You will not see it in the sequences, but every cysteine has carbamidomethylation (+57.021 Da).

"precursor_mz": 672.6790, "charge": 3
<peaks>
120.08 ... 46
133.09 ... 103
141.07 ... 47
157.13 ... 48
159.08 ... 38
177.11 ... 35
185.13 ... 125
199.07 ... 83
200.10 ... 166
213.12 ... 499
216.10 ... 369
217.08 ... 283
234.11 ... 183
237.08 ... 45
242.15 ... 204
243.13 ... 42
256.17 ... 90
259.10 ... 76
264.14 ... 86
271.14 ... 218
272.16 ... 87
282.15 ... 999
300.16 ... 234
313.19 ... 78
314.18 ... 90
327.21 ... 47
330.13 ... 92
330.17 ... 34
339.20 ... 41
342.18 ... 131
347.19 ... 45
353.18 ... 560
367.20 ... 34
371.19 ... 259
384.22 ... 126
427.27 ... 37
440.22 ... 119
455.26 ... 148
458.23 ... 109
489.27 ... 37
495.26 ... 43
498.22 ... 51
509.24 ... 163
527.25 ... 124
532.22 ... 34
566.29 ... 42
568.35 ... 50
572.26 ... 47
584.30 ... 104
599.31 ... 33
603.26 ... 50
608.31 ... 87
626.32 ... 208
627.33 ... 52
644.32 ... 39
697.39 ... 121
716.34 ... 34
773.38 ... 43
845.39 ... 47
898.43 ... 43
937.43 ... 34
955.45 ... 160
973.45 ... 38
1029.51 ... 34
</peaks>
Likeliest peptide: (fo)-LASASSVEEALEIAQAALQS - good, 90%
PTMs: formylation on the N-terminus
Monoisotopic mass: 2015.0059 Da
Precursor mass error: +4.6 ppm
Share of listed intensity explained: 76%
Bonds covered: 10 of 19
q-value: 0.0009
Neutral mass: 2015.015 Da
Peaks accounted for: 141.07 is internal AS-H2O; 159.08 is internal AS; 185.13 is a2; 200.10 is internal AQ; 213.12 is b2; 216.10 is y2-H2O; 217.08 is y2-NH3; 234.11 is y2; 242.15 is internal LQ; 243.13 is internal LE; 256.17 is internal AAL; 259.10 is internal EE; 271.14 is internal AQA; 272.16 is a3; 282.15 is b3-H2O; 300.16 is b3; 313.19 is internal IAQ; 330.13 is internal EEA; 330.17 is y3-NH3; 342.18 is internal AQAA; 347.19 is y3; 353.18 is b4-H2O; 371.19 is b4; 384.22 is internal IAQA; 440.22 is b5-H2O; 458.23 is b5; 489.27 is y5; 527.25 is b6-H2O; 599.31 is y6-H2O; 626.32 is b7-H2O; 644.32 is b7; 773.38 is b8; 955.45 is b10-H2O; 973.45 is b10

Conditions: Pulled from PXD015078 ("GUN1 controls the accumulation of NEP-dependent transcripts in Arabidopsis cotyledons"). Origin (species): Arabidopsis thaliana. Digest: trypsin. Run on Q Exactive.